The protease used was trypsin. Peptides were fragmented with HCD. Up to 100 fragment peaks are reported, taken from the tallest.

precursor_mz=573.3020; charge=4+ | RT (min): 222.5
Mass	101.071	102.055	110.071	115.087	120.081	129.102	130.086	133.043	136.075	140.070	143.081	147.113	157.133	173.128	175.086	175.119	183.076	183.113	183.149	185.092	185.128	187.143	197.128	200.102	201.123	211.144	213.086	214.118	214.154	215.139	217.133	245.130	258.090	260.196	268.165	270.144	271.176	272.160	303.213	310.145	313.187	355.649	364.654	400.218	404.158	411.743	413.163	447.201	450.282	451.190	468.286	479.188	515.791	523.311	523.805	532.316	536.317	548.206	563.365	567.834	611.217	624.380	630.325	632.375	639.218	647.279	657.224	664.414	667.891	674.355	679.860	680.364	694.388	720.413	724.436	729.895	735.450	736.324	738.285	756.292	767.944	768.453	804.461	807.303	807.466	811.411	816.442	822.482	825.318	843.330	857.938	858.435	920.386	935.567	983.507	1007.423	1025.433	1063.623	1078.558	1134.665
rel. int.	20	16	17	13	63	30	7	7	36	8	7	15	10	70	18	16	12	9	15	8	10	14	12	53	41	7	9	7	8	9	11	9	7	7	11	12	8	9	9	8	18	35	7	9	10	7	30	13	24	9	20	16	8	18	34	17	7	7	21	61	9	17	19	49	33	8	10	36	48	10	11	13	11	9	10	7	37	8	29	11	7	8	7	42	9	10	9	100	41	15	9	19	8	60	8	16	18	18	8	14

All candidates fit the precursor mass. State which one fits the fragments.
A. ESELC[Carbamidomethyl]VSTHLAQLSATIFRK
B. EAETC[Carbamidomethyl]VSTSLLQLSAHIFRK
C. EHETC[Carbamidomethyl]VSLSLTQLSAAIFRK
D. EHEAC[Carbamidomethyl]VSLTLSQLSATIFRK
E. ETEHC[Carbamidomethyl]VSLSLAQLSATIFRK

Selected: E, ETEHC[Carbamidomethyl]VSLSLAQLSATIFRK. The counts of b and y ions that match are 15 for A, 4 for B, 13 for C, 13 for D and 21 for E.

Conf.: 99%
Ions assigned:
101.071	imm(Q)
102.055	a1
110.071	imm(H)
120.081	imm(F)
129.102	y1-H2O
130.086	y1-NH3
133.043	imm(C(cam))
147.113	y1
157.133	int(LA-CO)
173.128	int(SL-CO)
183.113	int(SL-H2O)
185.128	int(LA)
187.143	int(TI-CO)
197.128	int(TI-H2O)
200.102	int(AQ)
201.123	int(SL)
213.086	b2-H2O
215.139	int(TI)
217.133	y3-NH3²⁺
272.160	int(SLA)
303.213	y2
313.187	int(LAQ)
400.218	int(SLAQ)
411.743	y7²⁺
413.163	b7-H2O²⁺
450.282	y3
468.286	y8²⁺
479.188	b4-H2O
523.311	y9-H2O²⁺
523.805	y9-NH3²⁺
532.316	y9²⁺
563.365	y4
567.834	y10²⁺
624.380	y11²⁺
639.218	b5-H2O
657.224	b5
664.414	y5
667.891	y12²⁺
724.436	y13²⁺
735.450	y6
738.285	b6-H2O
756.292	b6
767.944	y14²⁺
822.482	y7
825.318	b7-H2O
843.330	b7
935.567	y8
1025.433	b9-H2O
1063.623	y9
1134.665	y10